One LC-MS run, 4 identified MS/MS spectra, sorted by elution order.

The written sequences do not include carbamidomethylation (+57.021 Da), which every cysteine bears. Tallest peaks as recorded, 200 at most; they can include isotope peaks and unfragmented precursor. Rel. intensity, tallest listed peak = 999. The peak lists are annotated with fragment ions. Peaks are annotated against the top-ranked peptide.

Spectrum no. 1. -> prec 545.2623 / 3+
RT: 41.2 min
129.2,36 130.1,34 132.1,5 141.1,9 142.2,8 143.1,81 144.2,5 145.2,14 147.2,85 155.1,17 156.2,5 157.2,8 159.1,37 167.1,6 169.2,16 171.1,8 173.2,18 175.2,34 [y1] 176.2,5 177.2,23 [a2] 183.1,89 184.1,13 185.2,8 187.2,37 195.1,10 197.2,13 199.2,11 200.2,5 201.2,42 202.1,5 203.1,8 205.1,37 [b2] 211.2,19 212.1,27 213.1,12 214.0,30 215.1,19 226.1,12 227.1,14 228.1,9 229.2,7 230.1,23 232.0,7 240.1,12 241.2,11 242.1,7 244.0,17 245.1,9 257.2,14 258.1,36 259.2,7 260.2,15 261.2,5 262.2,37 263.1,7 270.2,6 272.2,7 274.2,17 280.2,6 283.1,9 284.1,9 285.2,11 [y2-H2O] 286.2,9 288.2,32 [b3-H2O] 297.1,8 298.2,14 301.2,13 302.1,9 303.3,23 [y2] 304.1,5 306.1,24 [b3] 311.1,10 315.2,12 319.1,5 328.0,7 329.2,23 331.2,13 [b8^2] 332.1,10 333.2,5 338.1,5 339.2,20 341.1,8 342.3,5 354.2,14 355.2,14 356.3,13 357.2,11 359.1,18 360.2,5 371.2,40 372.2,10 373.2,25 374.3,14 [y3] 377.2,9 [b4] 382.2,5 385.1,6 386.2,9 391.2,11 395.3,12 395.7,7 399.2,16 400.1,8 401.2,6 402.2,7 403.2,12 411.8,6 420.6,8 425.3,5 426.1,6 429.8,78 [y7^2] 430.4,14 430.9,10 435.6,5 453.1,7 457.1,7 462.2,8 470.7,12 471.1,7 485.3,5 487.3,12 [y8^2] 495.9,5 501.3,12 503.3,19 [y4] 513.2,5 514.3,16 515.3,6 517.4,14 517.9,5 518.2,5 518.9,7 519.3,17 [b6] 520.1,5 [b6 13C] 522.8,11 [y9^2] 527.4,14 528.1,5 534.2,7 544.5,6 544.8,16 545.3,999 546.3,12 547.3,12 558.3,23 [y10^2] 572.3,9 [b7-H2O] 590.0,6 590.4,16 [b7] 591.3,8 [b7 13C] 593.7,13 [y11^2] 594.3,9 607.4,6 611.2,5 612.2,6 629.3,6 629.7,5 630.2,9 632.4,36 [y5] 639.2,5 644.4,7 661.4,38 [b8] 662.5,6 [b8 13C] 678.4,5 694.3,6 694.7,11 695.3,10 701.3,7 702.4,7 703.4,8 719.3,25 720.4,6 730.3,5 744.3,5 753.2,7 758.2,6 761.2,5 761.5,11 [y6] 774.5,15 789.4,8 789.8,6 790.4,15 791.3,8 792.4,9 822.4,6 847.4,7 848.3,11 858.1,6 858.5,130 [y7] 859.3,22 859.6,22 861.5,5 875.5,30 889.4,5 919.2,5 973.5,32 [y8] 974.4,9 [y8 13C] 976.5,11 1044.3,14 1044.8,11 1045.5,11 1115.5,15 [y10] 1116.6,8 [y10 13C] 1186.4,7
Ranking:
- FGTAAAAADPEEEAKR - very strong
Mods: none; Elemental formula: C69H108N20O26; Calculated monoisotopic mass: 1632.7744 Da; Cleavages seen: 14 of 15; Protein: SAP domain-containing protein (AB1Y20_002707, A0AB34J8Q9); Species: Prymnesium parvum

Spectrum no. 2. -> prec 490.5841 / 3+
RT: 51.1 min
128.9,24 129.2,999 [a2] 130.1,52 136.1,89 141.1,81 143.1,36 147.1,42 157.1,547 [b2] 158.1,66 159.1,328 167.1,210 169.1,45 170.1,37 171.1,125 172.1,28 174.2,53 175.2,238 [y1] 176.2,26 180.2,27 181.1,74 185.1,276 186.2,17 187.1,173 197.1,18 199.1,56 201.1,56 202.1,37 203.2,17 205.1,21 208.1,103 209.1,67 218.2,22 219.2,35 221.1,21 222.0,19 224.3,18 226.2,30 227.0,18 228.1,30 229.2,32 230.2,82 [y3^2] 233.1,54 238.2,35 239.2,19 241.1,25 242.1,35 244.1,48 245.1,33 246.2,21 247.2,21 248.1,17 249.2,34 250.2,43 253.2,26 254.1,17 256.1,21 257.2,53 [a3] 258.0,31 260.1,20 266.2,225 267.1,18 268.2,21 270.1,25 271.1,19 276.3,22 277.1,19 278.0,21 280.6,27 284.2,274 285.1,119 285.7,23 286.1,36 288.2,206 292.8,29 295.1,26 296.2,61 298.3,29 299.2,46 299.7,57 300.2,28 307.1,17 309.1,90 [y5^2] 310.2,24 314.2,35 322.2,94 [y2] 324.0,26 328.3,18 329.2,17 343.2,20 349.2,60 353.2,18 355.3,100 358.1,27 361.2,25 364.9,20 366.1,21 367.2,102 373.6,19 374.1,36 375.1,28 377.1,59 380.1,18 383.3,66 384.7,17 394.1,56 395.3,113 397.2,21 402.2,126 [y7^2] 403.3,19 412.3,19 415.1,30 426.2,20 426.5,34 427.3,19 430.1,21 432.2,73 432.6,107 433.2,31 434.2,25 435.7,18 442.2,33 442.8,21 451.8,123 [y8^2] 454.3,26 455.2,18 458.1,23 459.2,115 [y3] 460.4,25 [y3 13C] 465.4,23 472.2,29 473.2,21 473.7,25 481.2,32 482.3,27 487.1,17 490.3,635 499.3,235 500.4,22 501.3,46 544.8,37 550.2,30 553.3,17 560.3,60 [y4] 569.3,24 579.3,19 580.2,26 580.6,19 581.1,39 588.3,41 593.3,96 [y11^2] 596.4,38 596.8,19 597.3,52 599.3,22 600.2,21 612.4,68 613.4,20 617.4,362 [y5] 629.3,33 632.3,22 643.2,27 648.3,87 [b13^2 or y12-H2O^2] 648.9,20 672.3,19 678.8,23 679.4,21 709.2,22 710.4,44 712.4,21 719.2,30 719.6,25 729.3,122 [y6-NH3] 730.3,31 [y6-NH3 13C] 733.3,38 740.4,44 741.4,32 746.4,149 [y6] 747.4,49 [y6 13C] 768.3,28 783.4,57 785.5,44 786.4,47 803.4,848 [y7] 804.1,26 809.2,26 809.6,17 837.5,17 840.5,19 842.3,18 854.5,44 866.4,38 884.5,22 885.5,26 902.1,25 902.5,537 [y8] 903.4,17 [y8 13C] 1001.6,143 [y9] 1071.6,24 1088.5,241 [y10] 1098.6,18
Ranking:
- GVQPSVVGEGTHFR - very strong
Mods: none; Elemental formula: C64H100N20O20; Calculated monoisotopic mass: 1468.7423 Da; Cleavages seen: 12 of 13; Protein: Prohibitin (AB1Y20_019084, A0AB34JQD1); Species: Prymnesium parvum

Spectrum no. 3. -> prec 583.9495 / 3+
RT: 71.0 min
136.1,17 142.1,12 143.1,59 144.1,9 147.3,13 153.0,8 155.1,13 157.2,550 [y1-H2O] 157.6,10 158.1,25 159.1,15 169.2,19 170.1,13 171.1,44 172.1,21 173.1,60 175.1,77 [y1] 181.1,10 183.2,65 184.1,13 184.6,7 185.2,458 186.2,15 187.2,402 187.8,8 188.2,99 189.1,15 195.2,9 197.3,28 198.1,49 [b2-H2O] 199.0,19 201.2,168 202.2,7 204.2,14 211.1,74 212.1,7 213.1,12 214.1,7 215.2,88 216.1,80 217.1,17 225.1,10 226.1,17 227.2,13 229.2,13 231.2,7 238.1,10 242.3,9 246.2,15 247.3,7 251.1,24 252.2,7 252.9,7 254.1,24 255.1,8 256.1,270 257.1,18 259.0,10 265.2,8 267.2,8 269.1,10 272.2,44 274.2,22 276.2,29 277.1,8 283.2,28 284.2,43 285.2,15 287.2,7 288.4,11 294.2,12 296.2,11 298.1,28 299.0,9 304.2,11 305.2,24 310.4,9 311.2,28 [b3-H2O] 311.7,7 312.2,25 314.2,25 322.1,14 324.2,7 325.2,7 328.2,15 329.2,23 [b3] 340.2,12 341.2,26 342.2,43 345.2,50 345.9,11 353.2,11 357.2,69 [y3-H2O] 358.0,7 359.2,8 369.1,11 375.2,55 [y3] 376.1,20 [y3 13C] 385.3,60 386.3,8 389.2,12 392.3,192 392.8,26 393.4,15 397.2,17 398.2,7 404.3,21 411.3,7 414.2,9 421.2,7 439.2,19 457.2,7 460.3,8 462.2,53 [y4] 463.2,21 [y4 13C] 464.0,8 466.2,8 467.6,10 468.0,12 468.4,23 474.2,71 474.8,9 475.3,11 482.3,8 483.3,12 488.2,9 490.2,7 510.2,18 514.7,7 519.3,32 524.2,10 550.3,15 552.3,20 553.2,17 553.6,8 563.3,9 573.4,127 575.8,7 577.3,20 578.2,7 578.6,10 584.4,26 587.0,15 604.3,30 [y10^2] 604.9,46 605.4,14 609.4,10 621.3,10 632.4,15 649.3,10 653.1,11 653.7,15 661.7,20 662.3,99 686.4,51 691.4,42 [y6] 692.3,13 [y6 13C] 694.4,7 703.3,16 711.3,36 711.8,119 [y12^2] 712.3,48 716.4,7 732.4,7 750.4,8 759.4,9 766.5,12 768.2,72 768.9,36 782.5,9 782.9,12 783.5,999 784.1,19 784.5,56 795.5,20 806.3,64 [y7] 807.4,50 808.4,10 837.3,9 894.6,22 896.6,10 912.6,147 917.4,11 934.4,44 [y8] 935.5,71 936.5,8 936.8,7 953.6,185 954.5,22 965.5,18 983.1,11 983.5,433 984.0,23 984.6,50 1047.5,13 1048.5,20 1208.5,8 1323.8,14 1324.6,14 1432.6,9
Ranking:
- NTIVDCLKDNDSSIR - strong
Mods: only the fixed ones; Elemental formula: C70H120N22O28S; Calculated monoisotopic mass: 1748.8363 Da; Cleavages seen: 8 of 14; Protein: AP-1 complex subunit gamma (AB1Y20_000295, A0AB34K4Y2); Species: Prymnesium parvum

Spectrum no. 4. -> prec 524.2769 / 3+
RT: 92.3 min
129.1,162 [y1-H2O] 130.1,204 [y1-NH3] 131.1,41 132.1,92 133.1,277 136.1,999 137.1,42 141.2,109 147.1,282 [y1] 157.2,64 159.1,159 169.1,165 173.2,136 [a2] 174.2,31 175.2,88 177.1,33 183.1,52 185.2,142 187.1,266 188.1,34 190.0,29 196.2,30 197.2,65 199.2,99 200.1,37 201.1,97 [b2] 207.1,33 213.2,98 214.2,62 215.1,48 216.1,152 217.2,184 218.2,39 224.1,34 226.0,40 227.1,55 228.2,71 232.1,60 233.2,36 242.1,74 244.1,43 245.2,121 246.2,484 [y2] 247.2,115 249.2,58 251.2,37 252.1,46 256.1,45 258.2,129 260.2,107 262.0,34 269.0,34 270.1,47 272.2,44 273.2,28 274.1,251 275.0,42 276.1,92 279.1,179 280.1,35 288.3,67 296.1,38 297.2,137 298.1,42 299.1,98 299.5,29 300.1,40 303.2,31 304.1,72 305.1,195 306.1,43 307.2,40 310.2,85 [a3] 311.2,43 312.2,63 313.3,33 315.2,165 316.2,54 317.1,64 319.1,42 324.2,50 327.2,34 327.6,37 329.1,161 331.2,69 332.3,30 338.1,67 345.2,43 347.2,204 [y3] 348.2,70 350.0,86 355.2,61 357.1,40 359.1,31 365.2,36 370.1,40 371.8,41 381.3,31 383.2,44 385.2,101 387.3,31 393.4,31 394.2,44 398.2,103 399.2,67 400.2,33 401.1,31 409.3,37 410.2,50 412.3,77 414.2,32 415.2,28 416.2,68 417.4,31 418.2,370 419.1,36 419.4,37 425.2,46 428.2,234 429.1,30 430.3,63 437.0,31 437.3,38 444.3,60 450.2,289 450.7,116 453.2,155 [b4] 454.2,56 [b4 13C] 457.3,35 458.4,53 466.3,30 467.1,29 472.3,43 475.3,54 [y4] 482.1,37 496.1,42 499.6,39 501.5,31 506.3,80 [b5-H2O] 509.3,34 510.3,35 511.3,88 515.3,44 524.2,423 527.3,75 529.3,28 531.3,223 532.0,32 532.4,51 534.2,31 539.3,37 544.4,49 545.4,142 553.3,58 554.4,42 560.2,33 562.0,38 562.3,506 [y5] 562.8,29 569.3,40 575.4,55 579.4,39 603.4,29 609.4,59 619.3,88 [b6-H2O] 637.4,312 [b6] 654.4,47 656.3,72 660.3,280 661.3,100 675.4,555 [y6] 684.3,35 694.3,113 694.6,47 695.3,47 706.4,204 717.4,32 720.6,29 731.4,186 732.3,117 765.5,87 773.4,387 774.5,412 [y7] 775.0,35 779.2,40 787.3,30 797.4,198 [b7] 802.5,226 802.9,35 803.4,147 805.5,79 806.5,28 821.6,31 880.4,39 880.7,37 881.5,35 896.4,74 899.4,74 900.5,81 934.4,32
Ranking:
- SLHDALCVLSQTVK - very strong
Mods: only the fixed ones; Elemental formula: C67H115N19O22S; Calculated monoisotopic mass: 1569.8185 Da; Cleavages seen: 10 of 13; Protein: CCT-beta (AB1Y20_021935, A0AB34JHG8); Species: Prymnesium parvum

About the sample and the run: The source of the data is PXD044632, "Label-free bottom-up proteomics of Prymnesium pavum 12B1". The material is from Prymnesium parvum. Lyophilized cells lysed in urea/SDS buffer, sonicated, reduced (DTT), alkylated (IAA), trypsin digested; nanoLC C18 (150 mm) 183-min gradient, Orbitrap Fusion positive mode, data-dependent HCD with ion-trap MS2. Conditions of this sample: strain: 12B1; material: lyophilized cell pellet; extract: tryptic peptides (urea/SDS lysate). Proteins were digested with trypsin. MS/MS on Orbitrap Fusion, fragmentation by HCD. The fragment scans are low resolution (about ±0.5 m/z).